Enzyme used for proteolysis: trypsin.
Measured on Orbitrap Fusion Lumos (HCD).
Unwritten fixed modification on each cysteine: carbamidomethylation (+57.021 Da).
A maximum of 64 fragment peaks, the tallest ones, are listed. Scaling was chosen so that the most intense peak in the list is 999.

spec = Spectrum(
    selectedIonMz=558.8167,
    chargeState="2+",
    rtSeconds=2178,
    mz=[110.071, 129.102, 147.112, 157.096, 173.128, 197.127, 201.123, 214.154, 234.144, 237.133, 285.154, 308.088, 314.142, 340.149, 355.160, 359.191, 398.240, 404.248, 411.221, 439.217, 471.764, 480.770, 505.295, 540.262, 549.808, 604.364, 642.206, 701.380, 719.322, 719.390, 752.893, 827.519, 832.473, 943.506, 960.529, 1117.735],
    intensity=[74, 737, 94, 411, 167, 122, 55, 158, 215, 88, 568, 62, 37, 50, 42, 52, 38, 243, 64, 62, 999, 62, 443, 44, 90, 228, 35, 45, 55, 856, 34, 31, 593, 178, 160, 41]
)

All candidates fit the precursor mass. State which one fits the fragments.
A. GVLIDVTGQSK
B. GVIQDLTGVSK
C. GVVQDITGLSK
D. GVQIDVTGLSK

Select D (GVQIDVTGLSK). Totals of matched b and y ions: 5 for A, 8 for B, 7 for C and 12 for D.

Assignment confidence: 0.99
Fragment matches:
471.764  y9-H2O^2
719.390  y7
129.102  a2
832.473  y8
285.154  b3
505.295  y5
157.096  b2
404.248  y4
604.364  y6
234.144  y2
943.506  y9-NH3
173.128  VT-CO internal
960.529  y9
147.112  y1
549.808  p-H2O^2
480.770  y9^2
201.123  VT internal
359.191  TGLS internal
701.380  y7-H2O
398.240  b4